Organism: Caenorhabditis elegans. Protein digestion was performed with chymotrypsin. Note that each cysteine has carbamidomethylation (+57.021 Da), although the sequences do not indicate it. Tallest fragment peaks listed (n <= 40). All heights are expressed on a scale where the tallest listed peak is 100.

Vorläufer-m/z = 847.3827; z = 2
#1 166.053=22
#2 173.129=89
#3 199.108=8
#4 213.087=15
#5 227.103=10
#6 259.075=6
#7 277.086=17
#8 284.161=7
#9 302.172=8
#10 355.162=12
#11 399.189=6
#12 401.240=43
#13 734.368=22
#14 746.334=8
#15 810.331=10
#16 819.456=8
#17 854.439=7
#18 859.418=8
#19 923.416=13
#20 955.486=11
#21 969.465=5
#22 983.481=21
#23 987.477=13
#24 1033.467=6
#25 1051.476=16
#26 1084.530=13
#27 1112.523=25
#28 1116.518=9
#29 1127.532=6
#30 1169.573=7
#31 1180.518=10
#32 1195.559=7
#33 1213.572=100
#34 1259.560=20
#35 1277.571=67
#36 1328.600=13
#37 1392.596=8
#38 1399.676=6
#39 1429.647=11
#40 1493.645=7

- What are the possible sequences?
  SLTDPEQLRETEEM(ox)
Estimated probability: 99%

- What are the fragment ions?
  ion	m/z
y1	166.053
a2	173.129
int(PE-CO)	199.108
int(DP)	213.087
int(PE)	227.103
y2-H2O	277.086
b3-H2O	284.161
b3	302.172
int(PEQ)	355.162
b4-H2O	399.189
y6-CH4SO	746.334
y6	810.331
y7-CH4SO	859.418
y7	923.416
y8-CH4SO	987.477
y8-H2O	1033.467
y8	1051.476
y9-CH4SO	1116.518
b10	1169.573
y9	1180.518
y10-CH4SO	1213.572
y10-H2O	1259.560
y10	1277.571
y11-CH4SO	1328.600
y11	1392.596
b12	1399.676
y12-CH4SO	1429.647
y12	1493.645

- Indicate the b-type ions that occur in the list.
  b3, b10 and b12.

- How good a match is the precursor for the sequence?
  Since the calculated m/z is 847.3829, the error works out to -0.2 ppm.

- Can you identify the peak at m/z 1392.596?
  m/z 1392.596: y11, the last 11 residues (DPEQLRETEEM), charge 1+.